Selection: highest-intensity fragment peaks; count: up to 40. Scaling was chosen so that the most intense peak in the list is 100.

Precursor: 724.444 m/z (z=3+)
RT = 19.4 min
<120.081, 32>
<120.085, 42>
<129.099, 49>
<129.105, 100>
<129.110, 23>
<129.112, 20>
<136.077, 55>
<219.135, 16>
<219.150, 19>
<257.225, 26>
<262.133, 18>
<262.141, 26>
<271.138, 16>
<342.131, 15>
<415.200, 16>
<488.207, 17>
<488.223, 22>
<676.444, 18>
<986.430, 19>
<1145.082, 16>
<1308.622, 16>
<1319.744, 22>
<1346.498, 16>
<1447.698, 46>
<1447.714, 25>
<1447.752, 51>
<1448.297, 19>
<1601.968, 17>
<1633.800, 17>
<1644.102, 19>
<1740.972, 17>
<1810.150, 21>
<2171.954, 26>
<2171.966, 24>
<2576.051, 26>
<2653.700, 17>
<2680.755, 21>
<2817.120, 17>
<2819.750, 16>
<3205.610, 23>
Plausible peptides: no peptide assigned
Precursor neutral mass: 2170.310 Da

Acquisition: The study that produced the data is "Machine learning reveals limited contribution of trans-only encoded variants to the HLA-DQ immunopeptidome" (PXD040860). The sample was sourced from Homo sapiens. Conditions of this sample: run type: fraction series; strain: IHW09084; material: HLA-homozygous B lymphoblastoid cells; medium: RPMI with 15% fetal bovine serum and sodium pyruvate; extract: HLA-DQ-bound peptides (SPVL3 antibody affinity eluate); fraction: RP-HPLC fraction 23. The samples were not digested with a protease. The peptides were measured on TripleTOF 5600.